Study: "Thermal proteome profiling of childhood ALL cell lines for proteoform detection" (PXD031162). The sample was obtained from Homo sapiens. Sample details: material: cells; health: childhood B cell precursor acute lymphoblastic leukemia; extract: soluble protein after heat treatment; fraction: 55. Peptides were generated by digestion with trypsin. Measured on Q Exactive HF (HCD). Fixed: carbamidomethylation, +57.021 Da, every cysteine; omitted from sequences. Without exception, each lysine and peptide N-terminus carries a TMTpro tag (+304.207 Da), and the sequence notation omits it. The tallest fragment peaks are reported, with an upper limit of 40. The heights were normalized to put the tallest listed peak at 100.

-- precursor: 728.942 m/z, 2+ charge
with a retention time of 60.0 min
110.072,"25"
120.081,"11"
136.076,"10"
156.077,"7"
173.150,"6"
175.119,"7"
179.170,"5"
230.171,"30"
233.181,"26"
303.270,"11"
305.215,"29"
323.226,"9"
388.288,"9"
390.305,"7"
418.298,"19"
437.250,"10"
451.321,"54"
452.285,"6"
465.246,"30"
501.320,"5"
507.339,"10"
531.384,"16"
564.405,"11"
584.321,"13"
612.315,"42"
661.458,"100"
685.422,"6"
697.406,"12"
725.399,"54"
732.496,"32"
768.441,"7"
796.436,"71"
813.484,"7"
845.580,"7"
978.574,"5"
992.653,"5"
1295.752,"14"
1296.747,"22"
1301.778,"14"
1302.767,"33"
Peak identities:
mz,ion
451.32,y(1) +K
564.41,y(2) +L
661.46,y(3) +P
732.50,y(4) +A
845.58,y(5) +L
992.65,y(6) +F
465.25,b(1) +C
612.32,b(2) +F
725.40,b(3) +L
796.44,b(4) +A
437.25,a(1)
584.32,a(2)
697.41,a(3)
768.44,a(4)
120.08,imm F
305.22,tag ion
Rank 1: CFLAPLK, 90%
Mods: only the fixed ones; Elemental formula: C56[13C]14H115N11[15N]4O15S; Theoretical neutral mass: 1455.8769 Da; Protein: Exportin-T (XPOT, O43592); Taxon: Homo sapiens; Measured neutral mass: 1455.869 Da; Termini: one end was not made by the enzyme; Residues whose order the peaks leave open: none